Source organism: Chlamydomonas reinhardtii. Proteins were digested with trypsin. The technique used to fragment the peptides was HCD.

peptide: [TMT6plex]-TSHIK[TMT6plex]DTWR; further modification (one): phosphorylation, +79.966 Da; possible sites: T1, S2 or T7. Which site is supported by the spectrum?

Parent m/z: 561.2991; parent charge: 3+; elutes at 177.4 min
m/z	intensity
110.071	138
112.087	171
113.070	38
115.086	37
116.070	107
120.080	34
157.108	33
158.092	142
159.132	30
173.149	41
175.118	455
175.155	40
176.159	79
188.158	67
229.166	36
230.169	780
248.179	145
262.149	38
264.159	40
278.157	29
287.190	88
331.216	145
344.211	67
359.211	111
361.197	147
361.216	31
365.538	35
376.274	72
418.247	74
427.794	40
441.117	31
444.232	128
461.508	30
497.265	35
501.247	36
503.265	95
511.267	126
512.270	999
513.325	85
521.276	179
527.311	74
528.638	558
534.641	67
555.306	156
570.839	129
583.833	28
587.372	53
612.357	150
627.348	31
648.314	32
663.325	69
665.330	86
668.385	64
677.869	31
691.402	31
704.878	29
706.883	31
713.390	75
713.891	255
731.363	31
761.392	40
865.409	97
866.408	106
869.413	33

The peptide is [TMT6plex]-TSHIK[TMT6plex]DT[Phospho]WR, with the modification on T7. For b2 at 418.247, b5++ at 513.325 and b6++ at 570.839, T7 gives a match and placement on S2 gives none. Ion(s) b1 at 331.216, b5++ at 513.325 and b6++ at 570.839: match for T7, no match for T1.

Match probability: 0.99
What each peak is: y1 = 175.118 | y2 = 361.197 | b1 = 331.216 | b2 = 418.247 | b3 = 555.306 | b3++ = 278.157 | b4 = 668.385 | b5++ = 513.325 | b6++ = 570.839 | y1-H2O = 157.108 | y1-NH3 = 158.092 | y3-H3PO4 = 444.232 | y7-H3PO4++ = 583.833 | y8-H3PO4++ = 627.348 | b7-H3PO4++ = 612.357 | a3 = 527.311 | precursor-H3PO4+++ = 528.638 | H immonium = 110.071 | R-NH3 immonium = 112.087 | whole tag = 230.169